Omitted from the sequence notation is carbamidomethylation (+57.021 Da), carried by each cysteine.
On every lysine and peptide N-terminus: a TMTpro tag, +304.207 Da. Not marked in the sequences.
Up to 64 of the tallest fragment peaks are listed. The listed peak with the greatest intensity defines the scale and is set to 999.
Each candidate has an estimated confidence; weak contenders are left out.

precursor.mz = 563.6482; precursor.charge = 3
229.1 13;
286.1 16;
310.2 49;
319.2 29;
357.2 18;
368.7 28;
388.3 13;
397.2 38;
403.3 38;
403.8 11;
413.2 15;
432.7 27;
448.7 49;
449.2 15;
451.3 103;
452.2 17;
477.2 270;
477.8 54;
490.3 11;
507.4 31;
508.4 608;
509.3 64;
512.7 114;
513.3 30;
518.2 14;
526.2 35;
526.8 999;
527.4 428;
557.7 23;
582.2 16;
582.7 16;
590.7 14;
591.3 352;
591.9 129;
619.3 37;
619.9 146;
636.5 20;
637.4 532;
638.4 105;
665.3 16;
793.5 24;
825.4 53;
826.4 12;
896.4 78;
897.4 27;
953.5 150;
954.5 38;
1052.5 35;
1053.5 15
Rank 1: VNFCAGVEGK (very high)
Modified residues: only the fixed ones | Chemical formula: C62[13C]14H123N15[15N]4O21S | Matched intensity: 80% | Cleavages seen: 7 of 9 | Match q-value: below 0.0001 | From protein: Secreted trypsin-like serine protease (KY5_4673c, A0A291QDB6) | Organism: Streptomyces formicae | Measured neutral mass: 1687.923 Da
Interpreted peaks: 451.3: y1, 508.4: y2, 637.4: y3, 319.2: y3^2, 368.7: y4^2, 793.5: y5, 397.2: y5^2, 432.7: y6^2, 512.7: y7^2, 825.4: b4, 896.4: b5, 448.7: b5^2, 953.5: b6, 477.2: b6^2, 1052.5: b7, 526.8: b7^2, 591.3: b8^2, 619.9: b9^2, 619.3: y3-18, 557.7: p-18^3, 452.2: y1 M+1, 509.3: y2 M+1, 638.4: y3 M+1, 826.4: b4 M+1, 897.4: b5 M+1, 954.5: b6 M+1, 1053.5: b7 M+1

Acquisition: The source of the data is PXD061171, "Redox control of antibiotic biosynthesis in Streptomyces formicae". The sample was prepared from Streptomyces formicae. Sample details: material: whole-cell biomass; medium: SFM agar; time: 5 days growth. Enzyme: trypsin. Instrument used: Orbitrap Eclipse. Fragmentation used: CID. The fragment scans are low resolution (about ±0.5 m/z).